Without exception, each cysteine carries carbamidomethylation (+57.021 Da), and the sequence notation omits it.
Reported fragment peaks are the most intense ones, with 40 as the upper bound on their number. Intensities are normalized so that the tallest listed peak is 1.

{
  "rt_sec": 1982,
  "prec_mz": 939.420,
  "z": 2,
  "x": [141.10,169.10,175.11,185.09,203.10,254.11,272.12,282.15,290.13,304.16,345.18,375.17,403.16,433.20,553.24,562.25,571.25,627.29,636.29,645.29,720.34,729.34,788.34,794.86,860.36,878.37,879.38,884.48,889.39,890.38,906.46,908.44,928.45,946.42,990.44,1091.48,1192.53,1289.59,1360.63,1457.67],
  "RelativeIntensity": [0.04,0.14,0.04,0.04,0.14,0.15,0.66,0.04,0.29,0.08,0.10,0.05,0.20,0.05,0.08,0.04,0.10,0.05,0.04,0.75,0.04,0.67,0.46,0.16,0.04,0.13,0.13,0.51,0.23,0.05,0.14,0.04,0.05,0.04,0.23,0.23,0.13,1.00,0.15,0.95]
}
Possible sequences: {"TTSMPAPTTTTPEEEER": 0.99}
Modified residues: none | Elemental formula: C76H124N20O33S | Intensity explained: 81% | From protein: Soluble scavenger receptor cysteine-rich domain-containing protein SSC5D (SSC5D, A1L4H1) | Residues: 1551-1567 | Precursor neutral mass: 1876.825 Da | Order not fixed by the main ion series: P12-E13, E16-R17
What each peak is: y(2) +ER (304.16) | y(3) +E (433.20) | y(4) +E (562.25) | y(6) +PE (788.34) | y(7) +T (889.39) | y(8) +T (990.44) | y(9) +T (1091.48) | y(10) +T (1192.53) | y(11) +P (1289.59) | y(11)++ (645.29) | y(12) +A (1360.63) | y(13) +P (1457.67) | y(13)++ (729.34) | y(14)++ +M (794.86) | b(2) +TT (203.10) | b(3) +S (290.13) | y(11)-H2O++ (636.29) | y(13)-H2O++ (720.34) | b(2)-H2O (185.09) | b(3)-H2O (272.12) | b(4)-H2O (403.16) | b(6)-H2O (571.25) | a(2) (175.11) | int. PA-CO (141.10) | int. PA (169.10)

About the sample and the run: The sample originates from Homo sapiens. The method of fragmentation was HCD.